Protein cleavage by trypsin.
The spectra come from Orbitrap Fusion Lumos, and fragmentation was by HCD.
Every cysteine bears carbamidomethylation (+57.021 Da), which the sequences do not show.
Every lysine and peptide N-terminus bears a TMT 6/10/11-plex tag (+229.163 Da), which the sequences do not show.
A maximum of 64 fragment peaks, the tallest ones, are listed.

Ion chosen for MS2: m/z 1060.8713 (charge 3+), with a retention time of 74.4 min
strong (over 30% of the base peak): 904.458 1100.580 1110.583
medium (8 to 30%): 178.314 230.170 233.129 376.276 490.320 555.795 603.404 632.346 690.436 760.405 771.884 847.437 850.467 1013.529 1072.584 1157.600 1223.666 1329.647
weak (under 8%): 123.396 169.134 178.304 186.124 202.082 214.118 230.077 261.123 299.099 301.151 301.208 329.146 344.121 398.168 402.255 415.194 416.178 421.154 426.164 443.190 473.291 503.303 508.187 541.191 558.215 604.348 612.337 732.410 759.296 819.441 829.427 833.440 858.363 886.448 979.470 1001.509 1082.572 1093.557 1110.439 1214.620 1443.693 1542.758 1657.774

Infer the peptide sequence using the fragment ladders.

The precursor ion at m/z 1060.8713 carries charge 3+, so its neutral mass is 3179.592 Da.

y ladder from the C-terminus, baseline water + proton = 19.018:
y1 376.276: +357.258 = K(+229.16)
y2 490.320: +114.044 = N
y3 603.404: +113.084 = L/I
y4 690.436: +87.032 = S
y5 850.467: +160.031 = C(+57.02)
y6 1013.529: +163.062 = Y
y7 1110.583: +97.054 = P
y8 1223.666: +113.083 = L/I
From the end of the y ladder to the whole peptide (MH+): 1956.93 = residues not identified by this step

For the b series, read from the N-terminus and start from a proton (1.007):
b1 301.208: +300.201 = A with the terminal +229.16
b2 402.255: +101.047 = T
b3 503.303: +101.048 = T
b4 632.346: +129.043 = E
b5 760.405: +128.059 = Q
b6 847.437: +87.032 = S
b7 904.458: +57.021 = G
b8 1001.509: +97.051 = P
b9 1100.580: +99.071 = V
b10 1157.600: +57.020 = G
b11 1214.620: +57.020 = G
b12 1329.647: +115.027 = D
b13 1443.693: +114.046 = N
b14 1542.758: +99.065 = V
b15 1657.774: +115.016 = D

The complement of y 1223.666 lies 300.17 from b 1657.774: residues not identified by this step

Partial sequence: ATTEQSGPVGGDNVD(300.17 Da)LPYCSLNK. Leu and Ile weigh the same, so both are written L.

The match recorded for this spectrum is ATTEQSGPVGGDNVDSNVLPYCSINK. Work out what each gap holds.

- SNV: calculated 300.143, observed 300.17
The peptide's calculated mass is 3179.581 Da.

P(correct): 99%
Matched peaks: [(186.124, "NV-CO internal"), (202.082, "SN internal"), (214.118, "NV internal"), (230.077, "DN internal"), (230.170, "whole tag"), (233.129, "PY-CO internal"), (261.123, "PY internal"), (301.151, "SNV internal"), (301.208, "b1"), (329.146, "DNV internal"), (344.121, "GGDN internal"), (376.276, "y1"), (402.255, "b2"), (416.178, "NVDS internal"), (421.154, "PYC internal"), (473.291, "y2-NH3"), (490.320, "y2"), (503.303, "b3"), (508.187, "PYCS internal"), (555.795, "y7++"), (603.404, "y3"), (604.348, "a4"), (612.337, "y8++"), (632.346, "b4"), (690.436, "y4"), (732.410, "a5"), (760.405, "b5"), (819.441, "a6"), (829.427, "b6-H2O"), (833.440, "y5-NH3"), (847.437, "b6"), (850.467, "y5"), (886.448, "b7-H2O"), (904.458, "b7"), (1001.509, "b8"), (1013.529, "y6"), (1072.584, "a9"), (1082.572, "b9-H2O"), (1093.557, "y7-NH3"), (1100.580, "b9"), (1110.583, "y7"), (1157.600, "b10"), (1214.620, "b11"), (1223.666, "y8"), (1329.647, "b12"), (1443.693, "b13"), (1542.758, "b14"), (1657.774, "b15")]